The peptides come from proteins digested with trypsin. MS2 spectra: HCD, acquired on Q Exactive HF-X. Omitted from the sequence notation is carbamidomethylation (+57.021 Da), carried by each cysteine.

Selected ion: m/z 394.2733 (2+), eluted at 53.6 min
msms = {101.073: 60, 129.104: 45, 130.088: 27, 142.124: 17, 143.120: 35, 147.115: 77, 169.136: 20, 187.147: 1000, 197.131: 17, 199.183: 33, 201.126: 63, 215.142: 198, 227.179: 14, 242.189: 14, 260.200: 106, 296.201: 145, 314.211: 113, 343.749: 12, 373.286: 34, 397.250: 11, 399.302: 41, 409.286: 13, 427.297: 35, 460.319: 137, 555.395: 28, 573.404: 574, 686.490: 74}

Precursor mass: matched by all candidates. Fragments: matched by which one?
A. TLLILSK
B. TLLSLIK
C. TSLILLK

Candidate B. b and y ions matched: 6 for A, 8 for B and 5 for C.

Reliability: high, 99%
Assigned peaks: 129.104 = y1-H2O, 130.088 = y1-NH3, 147.115 = y1, 187.147 = a2, 197.131 = b2-H2O, 199.183 = int. LL-CO, 201.126 = int. LS, 215.142 = b2, 227.179 = int. LL, 242.189 = y2-H2O, 260.200 = y2, 296.201 = int. LLS-H2O, 314.211 = int. LLS, 343.749 = y6^2, 373.286 = y3, 397.250 = b4-H2O, 427.297 = int. LLSL, 460.319 = y4, 555.395 = y5-H2O, 573.404 = y5, 686.490 = y6